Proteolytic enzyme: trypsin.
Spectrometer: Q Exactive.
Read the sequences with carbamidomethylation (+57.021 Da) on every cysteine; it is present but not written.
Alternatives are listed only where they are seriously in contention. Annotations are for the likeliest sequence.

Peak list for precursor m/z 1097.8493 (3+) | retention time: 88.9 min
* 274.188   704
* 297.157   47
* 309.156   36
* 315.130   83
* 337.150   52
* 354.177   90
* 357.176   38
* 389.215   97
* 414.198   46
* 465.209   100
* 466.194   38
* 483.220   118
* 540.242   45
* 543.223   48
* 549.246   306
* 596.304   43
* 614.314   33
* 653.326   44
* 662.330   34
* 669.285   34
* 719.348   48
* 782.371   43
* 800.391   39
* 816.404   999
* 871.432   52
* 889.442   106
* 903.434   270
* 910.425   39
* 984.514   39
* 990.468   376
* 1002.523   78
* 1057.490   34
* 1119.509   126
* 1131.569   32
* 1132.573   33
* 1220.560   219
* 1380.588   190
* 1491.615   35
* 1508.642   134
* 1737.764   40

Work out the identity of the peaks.
- y2, 274.188
- internal-PAQ, 297.157
- internal-QAD, 315.130
- internal-GPAQ, 354.177
- internal-DIQ, 357.176
- y3, 389.215
- b5, 414.198
- b6-H2O, 483.220
- internal-PGICD, 543.223
- y4, 549.246
- b7-H2O, 596.304
- b7, 614.314
- b8-H2O, 653.326
- y5, 662.330
- y6, 719.348
- b9-H2O, 800.391
- y7, 816.404
- b10-H2O, 871.432
- b10, 889.442
- y8, 903.434
- b11-H2O, 984.514
- y9, 990.468
- b11, 1002.523
- y10, 1119.509
- b12, 1131.569
- b12 isotope, 1132.573
- y11, 1220.560
- y12, 1380.588
- y13-NH3, 1491.615
- y13, 1508.642

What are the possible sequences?
- GAGIDSLGFAIEGPAQADIQCTESSPGICDVR (99%)

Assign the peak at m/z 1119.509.
Peak at m/z 1119.509, assigned y10: the last 10 residues (ESSPGICDVR), charge 1+.

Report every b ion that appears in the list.
b5, b7, b10, b11 and b12.

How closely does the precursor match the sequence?
Computed m/z 1097.8467, giving +2.3 ppm error.

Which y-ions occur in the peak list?
y2, y3, y4, y5, y6, y7, y8, y9, y10, y11, y12 and y13.